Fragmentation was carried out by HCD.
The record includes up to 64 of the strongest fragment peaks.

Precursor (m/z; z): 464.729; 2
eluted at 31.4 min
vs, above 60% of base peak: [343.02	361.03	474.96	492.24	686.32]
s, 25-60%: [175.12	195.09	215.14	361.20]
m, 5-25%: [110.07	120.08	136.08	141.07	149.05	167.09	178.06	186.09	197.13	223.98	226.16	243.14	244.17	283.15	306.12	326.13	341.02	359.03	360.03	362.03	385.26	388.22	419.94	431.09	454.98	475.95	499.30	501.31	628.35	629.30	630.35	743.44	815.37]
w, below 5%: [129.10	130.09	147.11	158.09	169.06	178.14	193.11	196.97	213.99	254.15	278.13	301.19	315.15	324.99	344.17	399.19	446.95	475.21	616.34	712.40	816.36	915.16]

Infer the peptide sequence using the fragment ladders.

At charge 2+, a precursor m/z of 464.729 gives a neutral mass of 927.443 Da.

With water plus a proton (19.018) as the starting point, the y ladder from the C-terminus reads:
y1 175.12: +156.10 = R
y2 361.20: +186.08 = W
y3 492.24: +131.04 = M
y4 629.30: +137.06 = H
y5 686.32: +57.02 = G
y6 815.37: +129.05 = possibly E
Subtract the last y ion from the whole peptide (MH+): 113.08 = L/I

Putting the steps together: L{129.05}GHMWR. This is not a full sequence. L stands for leucine or isoleucine, which have the same mass.

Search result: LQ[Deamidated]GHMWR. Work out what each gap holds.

The gap of 129.05 is Q[Deamidated], calculated 129.043.
Peptide mass: 927.439 Da (calculated).

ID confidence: secure, 99%
Annotation: 175.12 is y1 | 361.20 is y2 | 492.24 is y3 | 629.30 is y4 | 315.15 is y4++ | 686.32 is y5 | 815.37 is y6 | 243.14 is b2 | 158.09 is y1-NH3 | 344.17 is y2-NH3 | 475.21 is y3-NH3 | 215.14 is a2 | 326.13 is int. GHM | 110.07 is Imm-H